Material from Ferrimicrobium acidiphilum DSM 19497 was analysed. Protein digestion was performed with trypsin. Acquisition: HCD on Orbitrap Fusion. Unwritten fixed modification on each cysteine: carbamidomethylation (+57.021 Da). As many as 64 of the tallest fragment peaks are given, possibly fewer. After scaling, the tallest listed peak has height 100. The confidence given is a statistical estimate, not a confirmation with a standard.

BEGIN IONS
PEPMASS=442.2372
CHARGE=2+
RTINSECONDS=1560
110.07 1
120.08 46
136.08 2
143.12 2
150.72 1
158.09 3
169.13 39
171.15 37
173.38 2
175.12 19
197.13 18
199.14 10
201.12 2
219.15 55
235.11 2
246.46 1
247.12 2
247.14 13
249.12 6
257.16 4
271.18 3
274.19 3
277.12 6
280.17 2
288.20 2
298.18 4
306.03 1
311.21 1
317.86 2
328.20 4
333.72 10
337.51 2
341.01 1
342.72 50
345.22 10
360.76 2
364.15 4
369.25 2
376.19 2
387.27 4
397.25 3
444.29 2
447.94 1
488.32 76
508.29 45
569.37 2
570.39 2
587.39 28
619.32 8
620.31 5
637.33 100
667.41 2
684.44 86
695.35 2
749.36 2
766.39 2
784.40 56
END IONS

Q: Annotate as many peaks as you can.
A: 175.12 -> y(1) +R | 274.19 -> y(2) +V | 345.22 -> y(3) +A | 508.29 -> y(4) +Y | 637.33 -> y(5) +E | 784.40 -> y(6) +F | 247.14 -> b(2) +VF | 376.19 -> b(3) +E | 158.09 -> y(1)-NH3 | 257.16 -> y(2)-NH3 | 328.20 -> y(3)-NH3 | 619.32 -> y(5)-H2O | 766.39 -> y(6)-H2O | 219.15 -> a(2) | 235.11 -> internal-YA | 249.12 -> internal-FE-CO | 277.12 -> internal-FE | 364.15 -> internal-EYA | 120.08 -> Imm-F | 136.08 -> Imm-Y

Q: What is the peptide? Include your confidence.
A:
1) VFEYAVR, probability 99%
Probably mixed in: VVPVTVIR, charge 2, m/z 441.79; its peaks: 199.14 -> b(2) | 288.20 -> y(2) | 387.27 -> y(3) | 488.32 -> y(4) | 587.39 -> y(5) | 684.44 -> y(6)